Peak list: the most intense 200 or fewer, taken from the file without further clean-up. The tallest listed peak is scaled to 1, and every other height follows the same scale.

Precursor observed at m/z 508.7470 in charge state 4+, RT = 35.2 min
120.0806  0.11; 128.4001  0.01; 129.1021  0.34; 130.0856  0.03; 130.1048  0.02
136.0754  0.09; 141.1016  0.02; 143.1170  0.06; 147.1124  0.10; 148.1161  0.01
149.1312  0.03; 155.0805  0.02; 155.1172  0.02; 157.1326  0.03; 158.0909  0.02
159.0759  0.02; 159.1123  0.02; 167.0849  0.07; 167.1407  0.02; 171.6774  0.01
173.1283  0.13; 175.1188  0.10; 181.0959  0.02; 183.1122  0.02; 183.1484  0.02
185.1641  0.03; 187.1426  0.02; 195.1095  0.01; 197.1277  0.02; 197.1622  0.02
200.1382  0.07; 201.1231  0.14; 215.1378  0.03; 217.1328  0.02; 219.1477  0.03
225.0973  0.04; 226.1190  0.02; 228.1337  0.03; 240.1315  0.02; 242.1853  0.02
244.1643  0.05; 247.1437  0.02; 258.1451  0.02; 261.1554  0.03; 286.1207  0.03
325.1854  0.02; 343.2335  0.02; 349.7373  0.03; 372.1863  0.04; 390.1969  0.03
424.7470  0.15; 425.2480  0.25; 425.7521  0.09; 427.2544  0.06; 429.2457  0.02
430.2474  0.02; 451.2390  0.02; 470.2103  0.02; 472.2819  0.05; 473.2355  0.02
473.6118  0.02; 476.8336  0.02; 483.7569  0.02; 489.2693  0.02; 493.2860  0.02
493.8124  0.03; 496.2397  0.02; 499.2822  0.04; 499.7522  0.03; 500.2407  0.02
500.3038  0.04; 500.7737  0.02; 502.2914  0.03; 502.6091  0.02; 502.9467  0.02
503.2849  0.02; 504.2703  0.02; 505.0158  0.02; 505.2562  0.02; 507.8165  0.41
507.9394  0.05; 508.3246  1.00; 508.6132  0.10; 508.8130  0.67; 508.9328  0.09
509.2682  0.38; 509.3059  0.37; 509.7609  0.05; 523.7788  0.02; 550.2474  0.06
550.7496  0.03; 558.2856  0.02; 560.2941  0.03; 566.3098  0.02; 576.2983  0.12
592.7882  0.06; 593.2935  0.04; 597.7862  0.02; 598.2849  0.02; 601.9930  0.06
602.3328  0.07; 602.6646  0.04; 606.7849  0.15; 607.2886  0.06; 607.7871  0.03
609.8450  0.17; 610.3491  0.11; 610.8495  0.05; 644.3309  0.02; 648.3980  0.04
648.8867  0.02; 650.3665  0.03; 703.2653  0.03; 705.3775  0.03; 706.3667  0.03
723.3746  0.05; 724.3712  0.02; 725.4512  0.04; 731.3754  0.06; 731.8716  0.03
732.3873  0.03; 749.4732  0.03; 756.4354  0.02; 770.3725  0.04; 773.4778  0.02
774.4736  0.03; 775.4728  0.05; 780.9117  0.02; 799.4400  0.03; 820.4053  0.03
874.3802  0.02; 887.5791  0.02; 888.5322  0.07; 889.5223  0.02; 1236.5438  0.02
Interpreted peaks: imm F (120.0806), y1-H2O (129.1021), y1-NH3 (130.0856), y1-H2O iso1 (130.1048), imm Y (136.0754), y1 (147.1124), y1 iso1 (148.1161), b2 (225.0973), y2 (261.1554), int. NLP (325.1854), y3-H2O (372.1863), y3 (390.1969), y4 (489.2693), b10^2 (550.2474), b10^2 iso1 (550.7496), y5-H2O (558.2856), y5 (576.2983), b11-H2O^2 (597.7862), b11-H2O^2 iso1 (598.2849), b11^2 (606.7849), b11^2 iso1 (607.2886), b11^2 iso2 (607.7871), b6 (703.2653), y6 (723.3746), y6 iso1 (724.3712)
Putative peptide: SHYEEGPGKNLPFSVENK (0.99)
Error: -5.3 ppm
Protein's organism: Homo sapiens
Precursor neutral mass: 2030.959 Da

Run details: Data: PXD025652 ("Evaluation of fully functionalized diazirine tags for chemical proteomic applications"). Sample from Homo sapiens. Enzymatic digestion was performed using trypsin. MS2 spectra: HCD, acquired on Orbitrap Fusion Lumos.